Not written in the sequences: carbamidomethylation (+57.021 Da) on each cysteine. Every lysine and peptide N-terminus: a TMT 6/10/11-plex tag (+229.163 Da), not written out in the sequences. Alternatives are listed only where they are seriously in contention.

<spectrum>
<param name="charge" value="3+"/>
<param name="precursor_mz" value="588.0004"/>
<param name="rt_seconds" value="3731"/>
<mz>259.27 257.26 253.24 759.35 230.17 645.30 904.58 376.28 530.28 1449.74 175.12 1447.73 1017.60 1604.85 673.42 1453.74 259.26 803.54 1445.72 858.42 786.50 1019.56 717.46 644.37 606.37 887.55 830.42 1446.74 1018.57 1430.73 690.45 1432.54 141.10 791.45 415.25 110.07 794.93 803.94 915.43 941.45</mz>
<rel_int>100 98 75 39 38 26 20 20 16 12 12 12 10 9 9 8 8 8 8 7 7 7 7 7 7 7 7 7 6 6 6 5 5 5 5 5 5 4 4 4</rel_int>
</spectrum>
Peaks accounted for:
  175.12 y1 +R
  690.45 y4 +ASK
  803.54 y5 +L
  904.58 y6 +T
  415.25 b2 +GQ
  530.28 b3 +D
  645.30 b4 +D
  759.35 b5 +N
  858.42 b6 +V
  673.42 y4-NH3
  786.50 y5-NH3
  887.55 y6-NH3
  941.45 b7-H2O
  830.42 a6
  230.17 cleaved tag
Top hit: GQDDNVTLASKR - 0.99
Mods: only the fixed ones; Mass error: +0.4 ppm; Backbone bonds with an ion: 8 of 11; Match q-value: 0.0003; Protein: 18 kDa Sin3-associated polypeptide (MGAL_10B019566, A0A8B6EMH5); Species: Mytilus galloprovincialis; Neutral mass: 1760.979 Da

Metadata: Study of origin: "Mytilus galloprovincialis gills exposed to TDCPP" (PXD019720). Sample: Mytilus galloprovincialis. Sample conditions: run type: fraction series; material: gills; mixed conditions: control, solvent control (acetone) and TDCPP 10 µg/L at 7 and 28 days; extract: high pH reversed-phase peptide fraction; fraction: fraction 4. The digestion used trypsin. Note that the instrument was LTQ Orbitrap Elite.